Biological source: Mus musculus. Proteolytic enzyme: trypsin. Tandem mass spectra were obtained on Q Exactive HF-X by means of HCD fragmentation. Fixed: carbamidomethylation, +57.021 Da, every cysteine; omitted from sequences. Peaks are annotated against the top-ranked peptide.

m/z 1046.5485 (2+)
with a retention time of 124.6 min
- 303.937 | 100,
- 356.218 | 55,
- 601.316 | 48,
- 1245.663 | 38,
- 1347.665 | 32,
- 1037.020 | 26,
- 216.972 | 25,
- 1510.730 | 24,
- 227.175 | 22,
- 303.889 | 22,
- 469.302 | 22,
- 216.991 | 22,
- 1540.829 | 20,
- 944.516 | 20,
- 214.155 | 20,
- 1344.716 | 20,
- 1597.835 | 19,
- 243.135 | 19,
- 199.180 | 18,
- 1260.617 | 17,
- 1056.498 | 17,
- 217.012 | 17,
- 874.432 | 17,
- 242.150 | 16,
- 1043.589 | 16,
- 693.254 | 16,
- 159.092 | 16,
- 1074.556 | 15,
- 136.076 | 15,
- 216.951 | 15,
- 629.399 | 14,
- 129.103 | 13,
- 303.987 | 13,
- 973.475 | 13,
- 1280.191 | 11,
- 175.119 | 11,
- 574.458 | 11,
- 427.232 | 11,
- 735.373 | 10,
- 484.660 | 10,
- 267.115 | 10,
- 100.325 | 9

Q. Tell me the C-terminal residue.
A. Lysine, K.

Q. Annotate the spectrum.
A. 601.316 = y5, 874.432 = y7, 1074.556 = y9, 1260.617 = y10, 1347.665 = y11, 1510.730 = y12, 227.175 = b2, 356.218 = b3, 469.302 = b4, 129.103 = y1-H2O, 199.180 = a2, 136.076 = Y immonium, 159.092 = W immonium

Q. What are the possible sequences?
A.
* ILELLYSWTVCLPEEVK (prob. 0.90)
Probably mixed in: YMNSGPVVAMVWEGLNVVK (2+), giving 629.399 = y6, 944.516 = y8, 1043.589 = y9, 1245.663 = y11